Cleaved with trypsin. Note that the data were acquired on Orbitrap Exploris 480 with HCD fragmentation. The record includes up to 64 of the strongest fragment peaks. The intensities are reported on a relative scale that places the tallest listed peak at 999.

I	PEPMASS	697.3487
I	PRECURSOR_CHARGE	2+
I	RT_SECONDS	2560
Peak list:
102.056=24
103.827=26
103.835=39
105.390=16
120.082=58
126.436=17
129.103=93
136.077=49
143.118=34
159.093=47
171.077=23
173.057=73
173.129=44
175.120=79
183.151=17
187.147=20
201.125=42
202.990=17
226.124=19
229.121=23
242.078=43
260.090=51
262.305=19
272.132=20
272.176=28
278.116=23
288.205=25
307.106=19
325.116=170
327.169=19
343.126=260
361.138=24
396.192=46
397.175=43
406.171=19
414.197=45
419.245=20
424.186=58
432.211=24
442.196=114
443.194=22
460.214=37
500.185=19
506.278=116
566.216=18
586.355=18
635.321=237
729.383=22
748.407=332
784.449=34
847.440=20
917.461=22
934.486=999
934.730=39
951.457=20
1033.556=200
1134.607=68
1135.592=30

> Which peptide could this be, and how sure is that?
DGSTVWLESMIR [0.99]

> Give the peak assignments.
934.486 is y7, 748.407 is y6, 343.126 is b4-H2O, 635.321 is y5, 1033.556 is y8, 506.278 is y4, 442.196 is b5-H2O, 175.120 is y1, 173.057 is b2, 1134.607 is y9, 260.090 is b3, 159.093 is Imm-W, 173.129 is internal TV-CO, 242.078 is b3-H2O, 201.125 is internal TV, 288.205 is y2, 102.056 is Imm-E, 361.138 is b4, 917.461 is y7-NH3, 419.245 is y3

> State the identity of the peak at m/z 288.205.
m/z 288.205 corresponds to y2, i.e. the last 2 residues (IR), charge 1+.

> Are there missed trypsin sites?
None present.

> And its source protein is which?
histidine kinase (C3Y92_11845, A0A4P6HMM2, Solidesulfovibrio carbinolicus), residues 303 to 314.

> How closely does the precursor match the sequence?
Compared with the calculated m/z (697.3427), the error amounts to +8.7 ppm.